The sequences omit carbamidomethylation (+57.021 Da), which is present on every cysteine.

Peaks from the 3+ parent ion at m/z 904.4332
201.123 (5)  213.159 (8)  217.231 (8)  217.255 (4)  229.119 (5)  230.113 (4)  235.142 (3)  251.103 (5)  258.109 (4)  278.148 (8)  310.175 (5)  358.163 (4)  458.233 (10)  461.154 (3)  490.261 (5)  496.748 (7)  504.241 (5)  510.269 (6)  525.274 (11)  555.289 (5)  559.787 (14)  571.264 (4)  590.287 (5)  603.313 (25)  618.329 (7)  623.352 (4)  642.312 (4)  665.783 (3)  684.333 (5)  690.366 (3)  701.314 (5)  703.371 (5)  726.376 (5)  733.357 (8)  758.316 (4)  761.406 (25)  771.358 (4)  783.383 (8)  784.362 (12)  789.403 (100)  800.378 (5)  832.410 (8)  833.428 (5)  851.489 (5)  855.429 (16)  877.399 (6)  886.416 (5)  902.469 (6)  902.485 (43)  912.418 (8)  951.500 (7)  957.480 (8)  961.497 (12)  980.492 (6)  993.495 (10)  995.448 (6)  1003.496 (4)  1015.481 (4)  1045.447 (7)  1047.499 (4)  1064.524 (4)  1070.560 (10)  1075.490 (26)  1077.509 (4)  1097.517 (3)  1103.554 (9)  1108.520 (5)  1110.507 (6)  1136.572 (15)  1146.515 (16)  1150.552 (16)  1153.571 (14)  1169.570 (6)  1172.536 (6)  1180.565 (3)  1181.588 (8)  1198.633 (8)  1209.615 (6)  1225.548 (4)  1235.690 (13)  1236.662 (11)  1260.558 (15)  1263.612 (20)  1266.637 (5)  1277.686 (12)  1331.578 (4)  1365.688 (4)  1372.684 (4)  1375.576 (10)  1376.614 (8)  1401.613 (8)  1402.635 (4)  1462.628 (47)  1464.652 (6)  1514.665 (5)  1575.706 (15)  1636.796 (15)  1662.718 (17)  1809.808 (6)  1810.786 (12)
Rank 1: RTEAPPHIFSISDNAYQYMLSDR
Confidence: firm
Lower-ranked matches: nothing close
Precursor mass error: -1.2 ppm | Explained intensity: 47% | Cleavages seen: 14 of 22 | Neutral mass: 2710.278 Da | Stretches of unproven order: R1-A4, P6-H7, Y18-M19, L20-R23
What each peak is:
ion	m/z
b7	789.403
y12	1462.628
b8	902.485
y8	1075.490
a7	761.406
y14	1662.718
y9	1146.515
b10	1136.572
y13	1575.706
b15	1636.796
y10	1260.558
b10-H2O^2	559.787
y6	784.362
b9^2	525.274
b4	458.233
y11	1375.576
y7	912.418
b5^2	278.148
b14^2	783.383
y15	1809.808
b13^2	726.376
y4	490.261
b5	555.289
internal-SI	201.123

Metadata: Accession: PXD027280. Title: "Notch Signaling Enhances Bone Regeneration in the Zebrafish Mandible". Taxon: Danio rerio. The study asks how Notch signaling affects bone regeneration after mandibular injury in zebrafish, using pharmacological Notch inhibition and conditional transgenic Notch stimulation. Proteomics of the regenerating mandible tissue was used to examine how Notch shapes the metabolic landscape of the callus. Experimental condition: material: regenerating mandible tissue. The protease used was trypsin. For these measurements the instrument was Q Exactive HF. The peak lists were processed by MaxQuant, which moves fragments of known charge to their 1+ m/z.